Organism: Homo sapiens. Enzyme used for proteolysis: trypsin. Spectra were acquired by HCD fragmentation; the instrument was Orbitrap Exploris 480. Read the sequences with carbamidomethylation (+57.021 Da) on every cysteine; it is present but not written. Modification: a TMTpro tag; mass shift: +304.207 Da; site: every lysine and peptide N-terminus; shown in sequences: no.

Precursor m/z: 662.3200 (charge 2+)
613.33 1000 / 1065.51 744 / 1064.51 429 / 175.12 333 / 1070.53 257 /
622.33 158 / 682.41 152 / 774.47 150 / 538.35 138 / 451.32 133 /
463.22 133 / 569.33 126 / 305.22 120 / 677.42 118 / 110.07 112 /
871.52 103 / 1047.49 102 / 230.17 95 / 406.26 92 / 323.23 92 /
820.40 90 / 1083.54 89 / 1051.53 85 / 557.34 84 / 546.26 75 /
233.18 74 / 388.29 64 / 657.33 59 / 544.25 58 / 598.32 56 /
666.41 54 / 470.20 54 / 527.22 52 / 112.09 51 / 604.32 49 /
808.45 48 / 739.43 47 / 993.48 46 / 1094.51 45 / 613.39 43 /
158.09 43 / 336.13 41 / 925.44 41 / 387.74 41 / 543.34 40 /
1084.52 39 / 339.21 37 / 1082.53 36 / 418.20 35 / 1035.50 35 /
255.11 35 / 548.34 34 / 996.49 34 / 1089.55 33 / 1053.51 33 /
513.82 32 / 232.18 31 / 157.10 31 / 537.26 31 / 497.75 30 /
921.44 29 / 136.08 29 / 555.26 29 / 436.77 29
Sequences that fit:
  TYLGS(+79.97)QDR	99%
Modified residues: phosphorylation on S5
Theoretical neutral mass: 1322.6192 Da
Precursor error: +4.7 ppm
Matched intensity: 36%
Bonds covered: 6 of 7
From protein: Zinc finger CCCH-type antiviral protein 1 (ZC3HAV1, Q7Z2W4)
Neutral mass: 1322.625 Da
Peptide ends: one end was not made by the enzyme
Stretches of unproven order: Q6-D7
Fragment ions: 112.09 imm R-NH3 | 136.08 imm Y | 158.09 y1-NH3 | 175.12 y1 | 305.22 tag ion | 406.26 b1 | 418.20 y3 | 544.25 y5-H3PO4 | 569.33 b2 | 613.33 precursor-H3PO4(2+) | 657.33 y6-H3PO4 | 682.41 b3 | 739.43 b4 | 808.45 b5-H3PO4 | 820.40 y7-H3PO4 | 1051.53 b7-H3PO4